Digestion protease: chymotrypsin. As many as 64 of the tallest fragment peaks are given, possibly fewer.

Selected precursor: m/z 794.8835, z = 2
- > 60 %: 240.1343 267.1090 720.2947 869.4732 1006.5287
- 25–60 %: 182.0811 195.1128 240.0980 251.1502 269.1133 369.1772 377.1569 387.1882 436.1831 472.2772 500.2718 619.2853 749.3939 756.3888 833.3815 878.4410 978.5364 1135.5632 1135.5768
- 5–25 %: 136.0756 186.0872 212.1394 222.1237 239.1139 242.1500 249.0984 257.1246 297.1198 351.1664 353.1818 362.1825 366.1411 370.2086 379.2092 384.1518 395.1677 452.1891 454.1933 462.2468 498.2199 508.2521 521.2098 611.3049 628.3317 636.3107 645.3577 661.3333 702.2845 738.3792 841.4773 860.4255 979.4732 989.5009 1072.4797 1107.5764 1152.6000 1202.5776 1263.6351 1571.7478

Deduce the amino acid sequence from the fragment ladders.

Precursor (2+) at m/z 794.8835: neutral mass 1587.752 Da.

Beginning at water plus a proton (19.018), read the y ions from the C-terminus:
y1 182.0811: +163.0633 = Y
y2 269.1133: +87.0322 = S
y4 454.1933: +185.0800 = possibly A + N, or G + Q
y6 720.2947: +266.1014 = possibly E + H
y7 833.3815: +113.0868 = L/I
y(n) 1202.5776: +369.1961 = a stretch that the mass alone does not identify
What is left from the last y ion to MH+: 386.18 = a stretch that the mass alone does not identify

b ions in order from the N-terminus, measured from a proton (1.007):
b(n) 387.1882: +386.1809 = a stretch that the mass alone does not identify
b(n) 500.2718: +113.0836 = L/I
b(n) 628.3317: +128.0599 = Q
b(n) 756.3888: +128.0571 = Q
b(n) 869.4732: +113.0844 = L/I
b(n) 1006.5287: +137.0555 = H
b(n) 1135.5768: +129.0481 = E
b(n) 1263.6351: +128.0583 = Q
What remains between the final b ion and the whole peptide (MH+, less water)? 307.11 = possibly C(+57.02) + F

Given the precursor mass, the b ion at 1263.6351 and the y ion at 269.1133 break bonds that are 57.02 apart: G

Putting the steps together: {386.1809}LQQLHEQGSY. This is not a full sequence. I and L are not distinguished.

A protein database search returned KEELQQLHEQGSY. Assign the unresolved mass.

KEE weighs 386.180, for the gap of 386.1809.
Whole peptide: calculated 1587.753 Da, measured 1587.752.

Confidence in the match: 99%
Identified fragments: y1 at 182.0811 | y2 at 269.1133 | y4 at 454.1933 | y6 at 720.2947 | y7 at 833.3815 | y10 at 1202.5776 | b3 at 387.1882 | b4 at 500.2718 | b5 at 628.3317 | b6 at 756.3888 | b7 at 869.4732 | b8 at 1006.5287 | b9 at 1135.5768 | b10 at 1263.6351 | y4-H2O at 436.1831 | y6-H2O at 702.2845 | y9-NH3 at 1072.4797 | b2-H2O at 240.1343 | b3-H2O at 369.1772 | b5-NH3 at 611.3049 | b6-H2O at 738.3792 | b8-NH3 at 989.5009 | a4 at 472.2772 | a7 at 841.4773 | a8 at 978.5364 | a9 at 1107.5764 | internal QG at 186.0872 | internal HE-CO at 239.1139 | internal LQ at 242.1500 | internal HE-H2O at 249.0984 | internal LH at 251.1502 | internal QQ at 257.1246 | internal HE at 267.1090 | internal LQQ at 370.2086 | internal HEQ-H2O at 377.1569 | internal QLH at 379.2092 | internal HEQ at 395.1677 | internal HEQG at 452.1891 | internal QLHE at 508.2521 | imm Y at 136.0756